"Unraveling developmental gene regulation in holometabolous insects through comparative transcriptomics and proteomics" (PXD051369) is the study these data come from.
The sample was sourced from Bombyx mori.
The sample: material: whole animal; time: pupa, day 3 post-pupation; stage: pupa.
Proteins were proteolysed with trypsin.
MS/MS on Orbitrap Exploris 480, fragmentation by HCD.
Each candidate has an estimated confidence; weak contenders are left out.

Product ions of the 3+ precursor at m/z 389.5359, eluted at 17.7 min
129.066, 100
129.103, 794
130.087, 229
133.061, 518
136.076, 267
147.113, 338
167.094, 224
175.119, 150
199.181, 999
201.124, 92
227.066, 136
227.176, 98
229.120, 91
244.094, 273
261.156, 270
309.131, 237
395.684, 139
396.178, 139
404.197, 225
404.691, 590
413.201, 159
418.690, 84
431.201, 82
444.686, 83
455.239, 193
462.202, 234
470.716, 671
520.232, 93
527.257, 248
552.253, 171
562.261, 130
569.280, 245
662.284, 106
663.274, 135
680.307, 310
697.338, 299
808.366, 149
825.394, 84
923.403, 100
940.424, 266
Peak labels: [(147.113, "y1 +K"), (261.156, "y2 +N"), (455.239, "y3 +H(+57.02)"), (569.280, "y4 +N"), (697.338, "y5 +Q"), (825.394, "y6 +Q"), (413.201, "y6^2+"), (940.424, "y7 +D"), (470.716, "y7^2+"), (527.257, "y8^2+ +I"), (227.176, "b2 +LI"), (129.103, "y1-H2O"), (130.087, "y1-NH3"), (552.253, "y4-NH3"), (680.307, "y5-NH3"), (808.366, "y6-NH3"), (404.691, "y6-NH3^2+"), (923.403, "y7-NH3"), (462.202, "y7-NH3^2+"), (199.181, "a2"), (201.124, "internal-ID-CO"), (229.120, "internal-ID"), (244.094, "internal-DQ"), (309.131, "internal-NH(+57.02)")]
Interpretation: LIDQQNH(+57.02)NK (prob. 90%)
Mods: carbamidomethylation on H7
Formula: C48H79N17O17
Calculated monoisotopic mass: 1165.5840 Da
Intensity explained: 73%
Cleavages seen: 8 of 8
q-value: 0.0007
Neutral mass: 1165.586 Da